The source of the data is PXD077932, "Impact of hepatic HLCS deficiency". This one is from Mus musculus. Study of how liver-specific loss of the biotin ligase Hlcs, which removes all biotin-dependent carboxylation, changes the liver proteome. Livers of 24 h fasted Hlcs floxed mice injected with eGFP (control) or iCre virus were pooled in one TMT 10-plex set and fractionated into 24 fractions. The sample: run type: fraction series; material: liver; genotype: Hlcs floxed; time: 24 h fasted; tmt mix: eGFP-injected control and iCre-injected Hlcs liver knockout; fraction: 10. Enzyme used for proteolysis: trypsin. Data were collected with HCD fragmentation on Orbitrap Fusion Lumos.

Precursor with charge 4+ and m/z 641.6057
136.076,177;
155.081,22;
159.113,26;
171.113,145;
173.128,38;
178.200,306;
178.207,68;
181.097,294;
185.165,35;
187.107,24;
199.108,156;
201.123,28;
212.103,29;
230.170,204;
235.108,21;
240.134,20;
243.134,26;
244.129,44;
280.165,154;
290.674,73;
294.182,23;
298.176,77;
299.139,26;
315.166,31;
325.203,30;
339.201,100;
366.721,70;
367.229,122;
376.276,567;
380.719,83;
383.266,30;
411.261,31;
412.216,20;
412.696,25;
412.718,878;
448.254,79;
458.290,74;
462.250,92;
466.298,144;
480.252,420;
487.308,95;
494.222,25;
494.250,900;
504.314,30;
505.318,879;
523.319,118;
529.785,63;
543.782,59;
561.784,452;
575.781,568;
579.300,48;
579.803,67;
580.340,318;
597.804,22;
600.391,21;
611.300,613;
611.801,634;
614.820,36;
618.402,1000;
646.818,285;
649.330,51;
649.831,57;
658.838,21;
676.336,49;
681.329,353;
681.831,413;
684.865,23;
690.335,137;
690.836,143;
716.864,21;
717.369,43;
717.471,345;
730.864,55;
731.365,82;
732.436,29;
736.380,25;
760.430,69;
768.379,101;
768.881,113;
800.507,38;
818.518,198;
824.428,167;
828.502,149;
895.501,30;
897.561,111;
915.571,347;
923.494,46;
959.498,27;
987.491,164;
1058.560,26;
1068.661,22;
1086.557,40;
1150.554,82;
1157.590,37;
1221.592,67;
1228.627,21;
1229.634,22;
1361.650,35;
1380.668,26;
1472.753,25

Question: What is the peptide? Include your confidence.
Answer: [+229.1629]-HVGGPM[+15.9949]YYAASVGLPTVLEK[+229.1629]
Conf.: 99%
Runners-up: none in contention

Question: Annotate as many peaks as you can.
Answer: 136.076 = imm Y, 155.081 = int. GP, 159.113 = int. SV-CO, 171.113 = int. GL, 173.128 = int. TV-CO, 181.097 = int. PT-H2O, 187.107 = int. SV, 199.108 = int. PT, 201.123 = int. TV, 212.103 = int. GGP, 230.170 = intact tag, 235.108 = int. YA, 243.134 = int. LE, 244.129 = int. SVG, 280.165 = int. PTV-H2O, 290.674 = b_4++, 298.176 = int. PTV, 315.166 = int. ASVG, 339.201 = b_5++, 367.229 = b_1, 376.276 = y_1, 411.261 = int. LPTV, 412.718 = b_6++, 458.290 = y_6++, 466.298 = b_2, 487.308 = y_2-H2O, 494.250 = b_7++, 505.318 = y_2, 523.319 = b_3, 575.781 = b_8++, 580.340 = b_4, 600.391 = y_3-H2O, 611.300 = b_9++, 611.801 = b_9++ isotope, 618.402 = y_3, 646.818 = b_10++, 681.329 = b_11-H2O++, 681.831 = b_11-H2O++ isotope, 690.335 = b_11++, 690.836 = b_11++ isotope, 717.471 = y_4, 730.864 = b_12-H2O++, 731.365 = b_12-H2O++ isotope, 760.430 = b_6-CH4SO, 768.379 = b_13++, 768.881 = b_13++ isotope, 800.507 = y_5-H2O, 818.518 = y_5, 824.428 = b_6, 897.561 = y_6-H2O, 915.571 = y_6, 923.494 = b_7-CH4SO, 959.498 = a_7, 987.491 = b_7, 1086.557 = b_8-CH4SO, 1150.554 = b_8, 1157.590 = b_9-CH4SO, 1221.592 = b_9, 1228.627 = b_10-CH4SO, 1229.634 = b_10-CH4SO isotope, 1361.650 = b_11-H2O

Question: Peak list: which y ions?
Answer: y1, y2, y3, y4, y5 and y6.

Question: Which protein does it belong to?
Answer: Peroxisomal bifunctional enzyme (Ehhadh, Q9DBM2), residues 654 to 673.

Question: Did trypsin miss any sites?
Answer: None present.